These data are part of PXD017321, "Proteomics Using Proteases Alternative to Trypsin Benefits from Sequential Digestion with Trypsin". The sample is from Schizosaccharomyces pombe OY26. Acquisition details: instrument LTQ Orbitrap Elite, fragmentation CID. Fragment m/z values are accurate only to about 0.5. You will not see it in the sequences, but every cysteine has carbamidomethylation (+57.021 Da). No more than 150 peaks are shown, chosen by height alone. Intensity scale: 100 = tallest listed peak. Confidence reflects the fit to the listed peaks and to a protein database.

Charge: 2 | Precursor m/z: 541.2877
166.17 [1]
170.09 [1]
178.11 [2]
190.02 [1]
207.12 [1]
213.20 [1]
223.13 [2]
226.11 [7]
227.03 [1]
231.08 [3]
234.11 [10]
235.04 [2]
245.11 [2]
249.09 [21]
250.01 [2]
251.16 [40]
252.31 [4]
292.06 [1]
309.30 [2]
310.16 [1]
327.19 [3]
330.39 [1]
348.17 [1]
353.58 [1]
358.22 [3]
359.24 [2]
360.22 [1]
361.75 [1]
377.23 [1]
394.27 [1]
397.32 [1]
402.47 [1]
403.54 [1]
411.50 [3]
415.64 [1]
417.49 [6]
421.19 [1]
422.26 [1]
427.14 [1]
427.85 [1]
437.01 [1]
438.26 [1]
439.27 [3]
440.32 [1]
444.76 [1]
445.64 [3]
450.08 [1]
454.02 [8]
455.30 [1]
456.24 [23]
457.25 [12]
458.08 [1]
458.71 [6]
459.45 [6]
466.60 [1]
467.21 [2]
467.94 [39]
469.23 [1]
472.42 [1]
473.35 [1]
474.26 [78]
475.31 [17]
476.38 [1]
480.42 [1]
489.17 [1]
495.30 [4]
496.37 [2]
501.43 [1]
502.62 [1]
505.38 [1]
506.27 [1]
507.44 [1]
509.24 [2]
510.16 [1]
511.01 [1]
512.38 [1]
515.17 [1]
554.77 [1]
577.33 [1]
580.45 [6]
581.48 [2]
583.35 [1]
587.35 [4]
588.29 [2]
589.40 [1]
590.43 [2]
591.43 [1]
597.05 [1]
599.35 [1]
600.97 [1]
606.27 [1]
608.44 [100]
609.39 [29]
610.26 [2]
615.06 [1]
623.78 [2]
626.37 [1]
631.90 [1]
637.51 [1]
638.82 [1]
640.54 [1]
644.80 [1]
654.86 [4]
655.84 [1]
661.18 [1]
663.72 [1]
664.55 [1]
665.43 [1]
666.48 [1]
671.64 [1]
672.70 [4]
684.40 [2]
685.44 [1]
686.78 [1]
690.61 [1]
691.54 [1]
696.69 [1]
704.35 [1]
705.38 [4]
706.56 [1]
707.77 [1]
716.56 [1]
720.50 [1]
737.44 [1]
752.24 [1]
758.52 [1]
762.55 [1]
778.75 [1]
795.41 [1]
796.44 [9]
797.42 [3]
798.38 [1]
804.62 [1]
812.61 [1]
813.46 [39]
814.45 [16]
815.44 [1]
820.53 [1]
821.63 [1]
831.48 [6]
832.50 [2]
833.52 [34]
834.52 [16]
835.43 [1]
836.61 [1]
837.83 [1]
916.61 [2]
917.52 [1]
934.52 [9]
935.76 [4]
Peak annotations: y2 (249.09); y4 (474.26); y5 (587.35); y7 (831.48); b2 (251.16); b4 (495.30); b5 (608.44); b6 (705.38); b7 (833.52); b8 (934.52); b8²⁺ (467.94); y2-H2O (231.08); y4-H2O (456.24); b2-NH3 (234.11); b5-H2O (590.43); a2 (223.13); a5 (580.45); y4 iso1 (475.31); b4 iso1 (496.37); y5 iso1 (588.29); b5-H2O iso1 (591.43); b5 iso1 (609.39); b6 iso1 (706.56); y7 iso1 (832.50); b7 iso1 (834.52)
Ranking:
  LHPFLPQTE (prob. 99%)
Mods: none | Molecular formula: C51H76N12O14 | Theoretical neutral mass: 1080.5604 Da | Precursor error: +0.4 ppm | Share of listed intensity explained: 66% | Backbone bonds with an ion: 6 of 8 | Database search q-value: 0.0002 | From protein: Uncharacterized oxidoreductase C26F1.07 (SPAC26F1.07, Q10494) | Species: Schizosaccharomyces pombe | Order not shown by the fragments: L1-H2, P3-F4